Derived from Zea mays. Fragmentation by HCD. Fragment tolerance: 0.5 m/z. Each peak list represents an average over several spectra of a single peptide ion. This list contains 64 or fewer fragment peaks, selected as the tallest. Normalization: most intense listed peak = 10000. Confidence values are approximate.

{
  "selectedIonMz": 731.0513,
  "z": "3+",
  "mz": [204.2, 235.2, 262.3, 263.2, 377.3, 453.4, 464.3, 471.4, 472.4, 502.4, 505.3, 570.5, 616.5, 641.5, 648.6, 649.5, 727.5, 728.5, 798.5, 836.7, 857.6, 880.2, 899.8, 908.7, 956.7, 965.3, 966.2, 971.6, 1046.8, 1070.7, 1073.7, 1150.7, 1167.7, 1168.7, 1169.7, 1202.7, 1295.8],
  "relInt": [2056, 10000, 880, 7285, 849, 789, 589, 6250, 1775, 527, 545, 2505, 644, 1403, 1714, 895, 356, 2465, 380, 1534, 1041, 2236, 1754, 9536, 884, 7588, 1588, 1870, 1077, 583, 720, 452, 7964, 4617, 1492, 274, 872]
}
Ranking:
  VYIGSFNDKPVNESAVGPLGK, very high
Formula: C99H155N25O31 | Monoisotopic mass: 2190.1321 Da | Share of listed intensity explained: 87% | Order taken from the database: F6-D8, G17-L19, G20-K21
Assignments: 235.2 (a2); 908.7 (y18++); 1167.7 (y12); 965.3 (y19++); 263.2 (b2); 471.4 (y5); 1168.7 (y12 iso1); 570.5 (y6); 728.5 (y8); 880.2 (y17++); 204.2 (y2); 971.6 (y10); 472.4 (y5 iso1); 648.6 (y13++); 836.7 (y16++); 641.5 (y7); 1046.8 (y20++); 857.6 (y9); 1295.8 (y13); 453.4 (y5-H2O); 1070.7 (y11); 502.4 (b5-H2O); 1150.7 (y12-NH3); 1202.7 (b11-H2O)